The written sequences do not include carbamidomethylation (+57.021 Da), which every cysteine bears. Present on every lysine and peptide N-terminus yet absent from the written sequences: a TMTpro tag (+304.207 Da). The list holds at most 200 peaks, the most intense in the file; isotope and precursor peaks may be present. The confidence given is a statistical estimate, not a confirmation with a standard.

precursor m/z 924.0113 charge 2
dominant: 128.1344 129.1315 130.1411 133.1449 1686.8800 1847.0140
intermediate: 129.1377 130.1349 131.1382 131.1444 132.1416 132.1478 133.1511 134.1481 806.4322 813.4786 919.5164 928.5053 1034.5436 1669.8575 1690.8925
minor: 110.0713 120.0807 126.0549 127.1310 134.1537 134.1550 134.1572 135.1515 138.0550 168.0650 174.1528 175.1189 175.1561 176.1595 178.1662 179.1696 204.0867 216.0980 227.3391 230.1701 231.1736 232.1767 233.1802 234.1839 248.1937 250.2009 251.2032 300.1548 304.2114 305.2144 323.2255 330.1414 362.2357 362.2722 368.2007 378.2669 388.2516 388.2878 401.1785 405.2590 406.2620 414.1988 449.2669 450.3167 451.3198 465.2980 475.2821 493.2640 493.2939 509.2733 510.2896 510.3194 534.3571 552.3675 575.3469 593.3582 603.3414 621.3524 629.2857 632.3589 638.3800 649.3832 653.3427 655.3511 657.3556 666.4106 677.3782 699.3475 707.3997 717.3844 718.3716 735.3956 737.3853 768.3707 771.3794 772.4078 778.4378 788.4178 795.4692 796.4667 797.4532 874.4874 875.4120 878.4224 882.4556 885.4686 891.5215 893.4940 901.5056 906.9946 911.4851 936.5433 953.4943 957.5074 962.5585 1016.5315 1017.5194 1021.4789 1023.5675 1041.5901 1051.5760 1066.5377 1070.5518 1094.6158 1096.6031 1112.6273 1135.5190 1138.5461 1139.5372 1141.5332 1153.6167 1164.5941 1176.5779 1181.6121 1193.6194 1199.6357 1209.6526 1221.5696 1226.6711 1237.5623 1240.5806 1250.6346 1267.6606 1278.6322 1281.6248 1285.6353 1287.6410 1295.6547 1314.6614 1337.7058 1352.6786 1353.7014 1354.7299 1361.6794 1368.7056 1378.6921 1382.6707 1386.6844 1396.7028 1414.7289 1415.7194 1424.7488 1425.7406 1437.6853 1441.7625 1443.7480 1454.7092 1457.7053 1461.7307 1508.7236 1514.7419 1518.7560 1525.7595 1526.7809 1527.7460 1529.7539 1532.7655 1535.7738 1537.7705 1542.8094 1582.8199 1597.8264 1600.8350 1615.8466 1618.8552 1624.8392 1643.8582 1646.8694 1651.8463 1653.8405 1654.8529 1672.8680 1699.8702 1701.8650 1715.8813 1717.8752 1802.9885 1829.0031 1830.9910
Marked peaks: [(451.3198, "y1 +K"), (552.3675, "y2 +T"), (666.4106, "y3 +N"), (813.4786, "y4 +F"), (928.5053, "y5 +D"), (1041.5901, "y6 +L"), (1112.6273, "y7 +A"), (1226.6711, "y8 +N"), (1354.7299, "y9 +Q"), (1441.7625, "y10 +S"), (406.2620, "b1 +T"), (493.2939, "b2 +S"), (621.3524, "b3 +Q"), (735.3956, "b4 +N"), (806.4322, "b5 +A"), (919.5164, "b6 +L"), (1034.5436, "b7 +D"), (1181.6121, "b8 +F"), (1295.6547, "b9 +N"), (1396.7028, "b10 +T"), (534.3571, "y2-H2O"), (649.3832, "y3-NH3"), (795.4692, "y4-H2O"), (911.4851, "y5-NH3"), (1094.6158, "y7-H2O"), (1209.6526, "y8-NH3"), (1337.7058, "y9-NH3"), (475.2821, "b2-H2O"), (603.3414, "b3-H2O"), (717.3844, "b4-H2O"), (718.3716, "b4-NH3"), (788.4178, "b5-H2O"), (901.5056, "b6-H2O"), (1016.5315, "b7-H2O"), (1017.5194, "b7-NH3"), (1164.5941, "b8-NH3"), (1278.6322, "b9-NH3"), (1378.6921, "b10-H2O"), (378.2669, "a1"), (465.2980, "a2"), (593.3582, "a3"), (707.3997, "a4"), (778.4378, "a5"), (891.5215, "a6"), (1153.6167, "a8"), (1267.6606, "a9"), (1368.7056, "a10"), (1847.0140, "precursor"), (216.0980, "internal-SQ"), (300.1548, "internal-ALD"), (330.1414, "internal-SQN"), (401.1785, "internal-SQNA"), (414.1988, "internal-NALD"), (120.0807, "Imm-F"), (305.2144, "cleaved tag"), (127.1310, "tag reporter"), (128.1344, "tag reporter"), (129.1315, "tag reporter"), (129.1377, "tag reporter"), (130.1349, "tag reporter"), (130.1411, "tag reporter"), (131.1382, "tag reporter"), (131.1444, "tag reporter"), (132.1416, "tag reporter"), (132.1478, "tag reporter"), (133.1449, "tag reporter"), (133.1511, "tag reporter"), (134.1481, "tag reporter"), (134.1537, "tag reporter"), (134.1550, "tag reporter"), (134.1572, "tag reporter"), (135.1515, "tag reporter")]
Ranked matches: {"TSQNALDFNTK": "99%"}
Mods: only the fixed ones
Calculated mass: 1846.0082 Da
Precursor mass error: -0.1 ppm
Intensity explained: 78%
Bonds covered: 10 of 10
Source protein: Phospholipid-transporting ATPase (Atp8a1, A6JDA0)
Precursor neutral mass: 1846.008 Da
Stretches of unproven order: none

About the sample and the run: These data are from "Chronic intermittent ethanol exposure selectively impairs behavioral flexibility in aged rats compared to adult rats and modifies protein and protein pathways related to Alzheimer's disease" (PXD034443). The sample was prepared from Rattus norvegicus. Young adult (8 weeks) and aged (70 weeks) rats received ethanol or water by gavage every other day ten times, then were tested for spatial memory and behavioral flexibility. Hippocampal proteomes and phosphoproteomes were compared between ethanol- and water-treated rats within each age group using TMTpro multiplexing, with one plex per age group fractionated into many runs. Recorded for this sample: material: hippocampus; time: aged (70 weeks old at start); tmt mix: ethanol gavage and water gavage rats; fraction: 4. Digestion protease: trypsin. Acquisition instrument: Q Exactive HF.